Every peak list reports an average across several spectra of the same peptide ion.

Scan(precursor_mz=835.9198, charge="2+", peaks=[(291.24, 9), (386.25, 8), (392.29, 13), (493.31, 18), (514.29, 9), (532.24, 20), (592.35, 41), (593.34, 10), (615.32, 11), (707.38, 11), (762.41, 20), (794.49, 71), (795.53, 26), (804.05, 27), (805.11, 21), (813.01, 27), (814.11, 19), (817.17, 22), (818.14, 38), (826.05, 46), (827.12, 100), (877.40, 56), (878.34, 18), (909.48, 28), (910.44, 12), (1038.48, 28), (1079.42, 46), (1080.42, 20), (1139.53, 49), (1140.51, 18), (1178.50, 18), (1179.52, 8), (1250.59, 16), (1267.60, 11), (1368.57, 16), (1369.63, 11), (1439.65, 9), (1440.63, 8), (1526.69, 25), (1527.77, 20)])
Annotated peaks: {"y1": 291.24, "b3-H2O": 386.25, "y2": 392.29, "y3": 493.31, "b4-H2O": 514.29, "b4": 532.24, "y4": 592.35, "y4 13C": 593.34, "b5-H2O": 615.32, "y5": 707.38, "b6": 762.41, "y6": 794.49, "y6 13C": 795.53, "precursor-H2O++": 827.12, "b7": 877.40, "b7 13C": 878.34, "y7": 909.48, "y7 13C": 910.44, "y8": 1038.48, "b9": 1079.42, "b9 13C": 1080.42, "y9": 1139.53, "y9 13C": 1140.51, "b10": 1178.50, "b10 13C": 1179.52, "y10-NH3": 1250.59, "y10": 1267.60, "y11": 1368.57, "y11 13C": 1369.63, "y12": 1439.65, "y12 13C": 1440.63}
Putative IDs:
  [iTRAQ4plex]-SATQTEDSDVTTK[iTRAQ4plex] 99%
Modifications: an iTRAQ 4-plex tag on the N-terminus and an iTRAQ 4-plex tag on K13
Explained intensity: 75%
Bond coverage: 12 of 12
Residues whose order the peaks leave open: none

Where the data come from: The sample comes from Arabidopsis thaliana. Fragmentation = CID. Fragment m/z values are accurate only to about 0.5.